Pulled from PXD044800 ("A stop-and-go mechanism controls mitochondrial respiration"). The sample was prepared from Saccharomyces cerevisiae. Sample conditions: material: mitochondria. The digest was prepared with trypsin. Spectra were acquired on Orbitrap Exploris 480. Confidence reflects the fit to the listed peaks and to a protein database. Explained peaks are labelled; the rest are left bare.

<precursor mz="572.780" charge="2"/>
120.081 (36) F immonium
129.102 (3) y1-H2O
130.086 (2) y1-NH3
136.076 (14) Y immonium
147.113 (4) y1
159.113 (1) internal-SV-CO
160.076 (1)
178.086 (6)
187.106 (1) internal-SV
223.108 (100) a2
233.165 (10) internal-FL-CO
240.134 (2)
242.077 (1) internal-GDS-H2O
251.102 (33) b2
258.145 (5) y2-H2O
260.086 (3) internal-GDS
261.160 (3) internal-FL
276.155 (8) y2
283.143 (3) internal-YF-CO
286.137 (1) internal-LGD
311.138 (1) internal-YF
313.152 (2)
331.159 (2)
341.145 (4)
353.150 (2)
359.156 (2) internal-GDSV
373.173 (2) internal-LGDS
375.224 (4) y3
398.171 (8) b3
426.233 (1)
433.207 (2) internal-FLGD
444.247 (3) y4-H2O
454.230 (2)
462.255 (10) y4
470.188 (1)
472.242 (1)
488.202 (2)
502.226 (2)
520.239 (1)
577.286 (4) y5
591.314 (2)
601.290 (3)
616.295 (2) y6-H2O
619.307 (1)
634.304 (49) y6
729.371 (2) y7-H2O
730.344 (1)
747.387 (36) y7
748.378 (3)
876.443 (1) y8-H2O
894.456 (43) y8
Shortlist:
- SYFLGDSVEK [99%]
Mods: none | Calculated monoisotopic mass: 1143.5448 Da | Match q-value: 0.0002 | Protein match: MIOREX complex component 9 (MRX9, Q07349) | Position in protein: 264-273 | Organism: Saccharomyces cerevisiae | Precursor neutral mass: 1143.545 Da